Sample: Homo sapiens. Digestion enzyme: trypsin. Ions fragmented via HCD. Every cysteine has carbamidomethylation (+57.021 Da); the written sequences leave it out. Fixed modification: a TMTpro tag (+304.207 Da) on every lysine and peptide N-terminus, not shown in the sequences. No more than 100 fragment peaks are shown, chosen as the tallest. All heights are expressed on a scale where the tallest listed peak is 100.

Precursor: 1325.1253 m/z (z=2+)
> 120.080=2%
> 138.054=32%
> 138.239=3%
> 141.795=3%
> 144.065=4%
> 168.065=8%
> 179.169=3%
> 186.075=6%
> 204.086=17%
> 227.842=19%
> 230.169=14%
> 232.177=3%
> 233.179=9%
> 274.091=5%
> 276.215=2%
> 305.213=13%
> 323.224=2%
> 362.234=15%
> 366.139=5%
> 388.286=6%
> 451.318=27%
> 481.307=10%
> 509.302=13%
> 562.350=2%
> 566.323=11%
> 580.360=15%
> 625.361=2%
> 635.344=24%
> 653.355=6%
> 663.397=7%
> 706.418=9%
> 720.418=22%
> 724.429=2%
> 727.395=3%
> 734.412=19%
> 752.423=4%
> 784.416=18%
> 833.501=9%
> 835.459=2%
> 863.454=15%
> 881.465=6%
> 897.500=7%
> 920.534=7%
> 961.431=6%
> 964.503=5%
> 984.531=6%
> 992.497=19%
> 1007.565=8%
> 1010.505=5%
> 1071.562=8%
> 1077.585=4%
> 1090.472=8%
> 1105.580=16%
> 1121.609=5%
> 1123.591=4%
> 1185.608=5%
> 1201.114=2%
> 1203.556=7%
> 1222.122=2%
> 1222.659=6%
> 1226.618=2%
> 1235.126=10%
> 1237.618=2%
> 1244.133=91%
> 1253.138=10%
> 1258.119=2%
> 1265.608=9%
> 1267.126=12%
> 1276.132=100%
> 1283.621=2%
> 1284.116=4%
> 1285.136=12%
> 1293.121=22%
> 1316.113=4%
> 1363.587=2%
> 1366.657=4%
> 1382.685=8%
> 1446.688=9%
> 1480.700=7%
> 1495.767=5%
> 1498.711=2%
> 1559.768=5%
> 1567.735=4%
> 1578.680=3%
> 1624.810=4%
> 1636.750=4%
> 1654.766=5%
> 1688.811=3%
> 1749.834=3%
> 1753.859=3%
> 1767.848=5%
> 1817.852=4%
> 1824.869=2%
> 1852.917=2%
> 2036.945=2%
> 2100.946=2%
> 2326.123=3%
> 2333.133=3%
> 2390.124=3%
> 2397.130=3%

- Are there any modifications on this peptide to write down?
  Yes, this peptide has phosphorylation on S4 and oxidation on M16.

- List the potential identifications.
  GFGS[+79.9663]VEELCTNSSLGM[+15.9949]EK
Match confidence: very strong

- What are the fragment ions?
  1276.132 [p-H3PO4++] | 451.318 [y1] | 635.344 [b4-H3PO4] | 720.418 [y4-CH4SO] | 1293.121 [p-CH4SO++] | 992.497 [b7-H3PO4] | 734.412 [b5-H3PO4] | 784.416 [y4] | 1105.580 [b8-H3PO4] | 362.234 [b1] | 863.454 [b6-H3PO4] | 580.360 [y2] | 305.213 [whole tag] | 509.302 [b2] | 566.323 [b3] | 481.307 [a2] | 1446.688 [y10] | 833.501 [y5-CH4SO] | 1265.608 [b9-H3PO4] | 1071.562 [y7] | 1007.565 [y7-CH4SO] | 1382.685 [y10-CH4SO] | 1090.472 [b7] | 663.397 [y3-CH4SO] | 897.500 [y5] | 1480.700 [b11-H3PO4] | 1203.556 [b8] | 920.534 [y6-CH4SO] | 984.531 [y6] | 1222.659 [y9-CH4SO] | 961.431 [b6] | 1495.767 [y11-CH4SO] | 1767.848 [b14-H3PO4] | 1559.768 [y11] | 1185.608 [y8] | 1121.609 [y8-CH4SO] | 1654.766 [b13-H3PO4] | 1817.852 [y13] | 1316.113 [p-H2O++] | 1567.735 [b12-H3PO4] | 1624.810 [y12-CH4SO] | 1366.657 [b10-H3PO4] | 1753.859 [y13-CH4SO] | 727.395 [y3] | 1578.680 [b11] | 1688.811 [y12] | 1852.917 [y14-CH4SO] | 1824.869 [b15-H3PO4] | 562.350 [y2-H2O] | 120.080 [imm F] | 1363.587 [b9] | 2100.946 [b17-H3PO4]

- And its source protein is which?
  DNA excision repair protein ERCC-6-like (ERCC6L, Q2NKX8), residues 817 to 834.